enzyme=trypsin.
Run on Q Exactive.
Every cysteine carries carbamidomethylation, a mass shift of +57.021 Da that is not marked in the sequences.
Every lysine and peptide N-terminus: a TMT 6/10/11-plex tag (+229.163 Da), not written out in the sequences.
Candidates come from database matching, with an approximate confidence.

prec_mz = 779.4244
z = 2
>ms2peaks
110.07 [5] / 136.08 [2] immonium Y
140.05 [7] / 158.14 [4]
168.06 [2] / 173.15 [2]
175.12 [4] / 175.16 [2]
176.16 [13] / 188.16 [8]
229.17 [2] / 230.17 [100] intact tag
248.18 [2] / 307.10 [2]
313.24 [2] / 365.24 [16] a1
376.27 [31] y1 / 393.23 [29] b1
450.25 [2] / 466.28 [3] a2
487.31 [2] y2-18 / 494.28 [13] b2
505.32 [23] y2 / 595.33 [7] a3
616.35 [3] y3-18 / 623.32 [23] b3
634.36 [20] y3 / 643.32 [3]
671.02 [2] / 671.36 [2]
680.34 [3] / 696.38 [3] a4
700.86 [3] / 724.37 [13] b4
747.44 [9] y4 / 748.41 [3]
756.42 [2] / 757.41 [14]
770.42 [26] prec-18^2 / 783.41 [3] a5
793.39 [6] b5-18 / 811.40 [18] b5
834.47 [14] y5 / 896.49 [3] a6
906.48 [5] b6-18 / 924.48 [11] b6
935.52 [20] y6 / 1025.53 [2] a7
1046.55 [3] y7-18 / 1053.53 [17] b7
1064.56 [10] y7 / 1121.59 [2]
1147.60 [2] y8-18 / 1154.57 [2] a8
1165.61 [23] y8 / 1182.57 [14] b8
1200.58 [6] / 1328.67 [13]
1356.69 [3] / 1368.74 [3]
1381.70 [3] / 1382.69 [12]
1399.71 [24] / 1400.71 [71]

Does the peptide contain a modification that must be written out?
Negative.

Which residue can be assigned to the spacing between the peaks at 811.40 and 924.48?
They sit 113.08 apart, and that matches leucine or isoleucine (L/I) (residue mass 113.08).

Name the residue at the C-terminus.
Lysine, i.e. K.

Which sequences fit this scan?
YTETSIEEK (firm)

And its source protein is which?
Trafficking protein particle complex subunit 11 domain-containing protein (NEMVEDRAFT_v1g219293, A7SY06), residues 512 to 520.